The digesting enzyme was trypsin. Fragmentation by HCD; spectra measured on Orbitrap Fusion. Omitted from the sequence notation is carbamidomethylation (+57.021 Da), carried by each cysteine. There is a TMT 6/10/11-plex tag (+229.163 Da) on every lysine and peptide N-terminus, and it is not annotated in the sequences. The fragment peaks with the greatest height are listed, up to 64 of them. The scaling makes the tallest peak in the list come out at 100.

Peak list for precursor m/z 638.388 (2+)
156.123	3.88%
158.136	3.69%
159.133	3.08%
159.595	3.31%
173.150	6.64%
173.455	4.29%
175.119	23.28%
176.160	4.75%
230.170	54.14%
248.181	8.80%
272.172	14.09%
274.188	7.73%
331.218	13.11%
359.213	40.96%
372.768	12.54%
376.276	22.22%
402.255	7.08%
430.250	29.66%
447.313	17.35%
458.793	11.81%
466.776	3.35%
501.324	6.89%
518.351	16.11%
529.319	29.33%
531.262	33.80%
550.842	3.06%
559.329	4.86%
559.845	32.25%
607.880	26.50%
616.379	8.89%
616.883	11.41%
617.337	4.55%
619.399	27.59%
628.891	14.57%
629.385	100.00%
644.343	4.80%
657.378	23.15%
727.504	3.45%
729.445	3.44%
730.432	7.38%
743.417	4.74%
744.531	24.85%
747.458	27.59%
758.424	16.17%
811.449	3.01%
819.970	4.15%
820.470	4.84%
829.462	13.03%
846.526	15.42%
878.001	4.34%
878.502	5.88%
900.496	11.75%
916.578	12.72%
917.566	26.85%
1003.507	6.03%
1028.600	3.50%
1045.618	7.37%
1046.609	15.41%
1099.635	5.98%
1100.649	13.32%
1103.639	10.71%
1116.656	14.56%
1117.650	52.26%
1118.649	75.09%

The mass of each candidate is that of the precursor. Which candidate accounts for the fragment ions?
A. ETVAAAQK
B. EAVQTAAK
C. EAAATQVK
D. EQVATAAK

B fits best.

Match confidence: 0.99
Matched peaks:
230.170 → cleaved tag
331.218 → a1
359.213 → b1
376.276 → y1
402.255 → a2
430.250 → b2
447.313 → y2
501.324 → a3
518.351 → y3
529.319 → b3
619.399 → y4
629.385 → p-18^2
657.378 → b4
729.445 → y5-18
730.432 → y5-17
747.458 → y5
758.424 → b5
811.449 → b6-18
829.462 → b6
846.526 → y6
900.496 → b7
917.566 → y7
Probably mixed in: EGDIVKR, 2+, precursor 637.90. Ions: y1 175.119, b3 531.262, b4 644.343, b5 743.417, y4 744.531, y6 916.578